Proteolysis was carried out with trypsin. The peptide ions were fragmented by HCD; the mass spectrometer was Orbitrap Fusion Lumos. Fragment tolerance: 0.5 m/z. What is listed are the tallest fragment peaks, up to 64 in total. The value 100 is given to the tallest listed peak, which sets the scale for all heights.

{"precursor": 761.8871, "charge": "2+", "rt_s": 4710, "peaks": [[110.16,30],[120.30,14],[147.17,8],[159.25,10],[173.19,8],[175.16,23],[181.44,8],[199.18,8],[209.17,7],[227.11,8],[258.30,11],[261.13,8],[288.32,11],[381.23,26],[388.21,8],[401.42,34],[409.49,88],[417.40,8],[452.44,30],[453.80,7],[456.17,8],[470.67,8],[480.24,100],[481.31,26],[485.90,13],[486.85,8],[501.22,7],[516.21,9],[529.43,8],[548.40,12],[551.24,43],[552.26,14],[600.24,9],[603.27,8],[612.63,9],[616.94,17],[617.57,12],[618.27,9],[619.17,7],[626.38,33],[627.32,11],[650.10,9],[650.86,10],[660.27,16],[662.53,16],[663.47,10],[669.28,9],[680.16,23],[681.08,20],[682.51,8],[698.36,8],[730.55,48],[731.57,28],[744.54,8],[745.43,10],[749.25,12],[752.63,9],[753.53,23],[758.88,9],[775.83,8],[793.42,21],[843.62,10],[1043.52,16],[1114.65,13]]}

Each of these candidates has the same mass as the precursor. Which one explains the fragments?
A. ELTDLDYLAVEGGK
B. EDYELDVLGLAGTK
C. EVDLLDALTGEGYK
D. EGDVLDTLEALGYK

Candidate D. Matched ions (b and y): 2 for A, 3 for B, 1 for C and 10 for D.

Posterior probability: 0.95
Annotated peaks: y1+ at 147.17, a2+ at 159.25, b4+ at 401.42, y4+ at 480.24, y4+ isotope at 481.31, y5+ at 551.24, y5+ isotope at 552.26, y6+ at 680.16, b7+ at 730.55, b7+ isotope at 731.57, y7+ at 793.42, b10+ at 1043.52